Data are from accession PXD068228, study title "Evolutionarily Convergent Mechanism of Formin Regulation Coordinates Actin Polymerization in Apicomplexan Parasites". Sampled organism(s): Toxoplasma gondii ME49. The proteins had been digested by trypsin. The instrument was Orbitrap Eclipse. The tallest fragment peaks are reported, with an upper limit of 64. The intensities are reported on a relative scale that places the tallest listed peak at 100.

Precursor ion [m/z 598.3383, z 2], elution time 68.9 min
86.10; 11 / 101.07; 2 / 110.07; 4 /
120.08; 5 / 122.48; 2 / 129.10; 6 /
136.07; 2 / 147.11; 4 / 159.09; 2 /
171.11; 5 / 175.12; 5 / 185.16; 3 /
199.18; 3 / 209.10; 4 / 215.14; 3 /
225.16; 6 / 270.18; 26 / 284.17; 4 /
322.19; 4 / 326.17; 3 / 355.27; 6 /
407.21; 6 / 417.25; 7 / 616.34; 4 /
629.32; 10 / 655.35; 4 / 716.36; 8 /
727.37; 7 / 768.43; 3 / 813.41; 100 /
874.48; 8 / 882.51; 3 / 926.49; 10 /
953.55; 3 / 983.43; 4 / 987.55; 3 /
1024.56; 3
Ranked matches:
1) LGVLPSPDLER: 0.99
Mods: none
Formula: C53H90N14O17
Theoretical neutral mass: 1194.6608 Da
Intensity explained: 66%
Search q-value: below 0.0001
Neutral mass: 1194.662 Da
Residues whose order the peaks leave open: L1-G2, P7-D8, L9-E10
Assignments:
86.10; 11 (imm. L/I) / 101.07; 2 (?) / 110.07; 4 (?) /
120.08; 5 (?) / 122.48; 2 (?) / 129.10; 6 (?) /
136.07; 2 (?) / 147.11; 4 (?) / 159.09; 2 (?) /
171.11; 5 (b2+) / 175.12; 5 (y1+) / 185.16; 3 (?) /
199.18; 3 (?) / 209.10; 4 (?) / 215.14; 3 (?) /
225.16; 6 (?) / 270.18; 26 (b3+) / 284.17; 4 (?) /
322.19; 4 (?) / 326.17; 3 (internal PDL) / 355.27; 6 (?) /
407.21; 6 (y7++) / 417.25; 7 (y3+) / 616.34; 4 (?) /
629.32; 10 (y5+) / 655.35; 4 (?) / 716.36; 8 (y6+) /
727.37; 7 (?) / 768.43; 3 (?) / 813.41; 100 (y7+) /
874.48; 8 (?) / 882.51; 3 (?) / 926.49; 10 (y8+) /
953.55; 3 (?) / 983.43; 4 (?) / 987.55; 3 (?) /
1024.56; 3 (?)